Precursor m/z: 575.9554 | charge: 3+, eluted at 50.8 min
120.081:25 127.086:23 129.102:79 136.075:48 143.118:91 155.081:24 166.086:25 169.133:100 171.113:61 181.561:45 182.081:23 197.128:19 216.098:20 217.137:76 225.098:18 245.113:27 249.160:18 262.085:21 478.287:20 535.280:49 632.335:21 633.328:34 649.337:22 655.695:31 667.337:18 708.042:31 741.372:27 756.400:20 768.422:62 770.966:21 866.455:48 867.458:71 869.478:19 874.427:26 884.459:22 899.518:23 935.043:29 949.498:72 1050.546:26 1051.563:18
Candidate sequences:
- IMGPNYTPGKKEDLY (fairly confident)
Chemical formula: C78H120N18O24S
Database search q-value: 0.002
Protein: Elongation factor 2 (EEF2, P13639)
Residues: 429-443
Taxon: Homo sapiens
Observed mass: 1724.844 Da
Termini: one end was not made by the enzyme
Order not shown by the fragments: I1-M2, G3-Y6, G9-K10, K11-L14
Annotated peaks: 136.075 = Imm-Y, 182.081 = y1, 217.137 = a2, 667.337 = y5, 741.372 = y13 2+, 874.427 = b8, 949.498 = y8, 1050.546 = y9

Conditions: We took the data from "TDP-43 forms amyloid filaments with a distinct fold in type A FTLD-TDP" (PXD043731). The sample originates from Homo sapiens. Protein cleavage by chymotrypsin. The instrument was Orbitrap Eclipse, and the fragmentation method was HCD.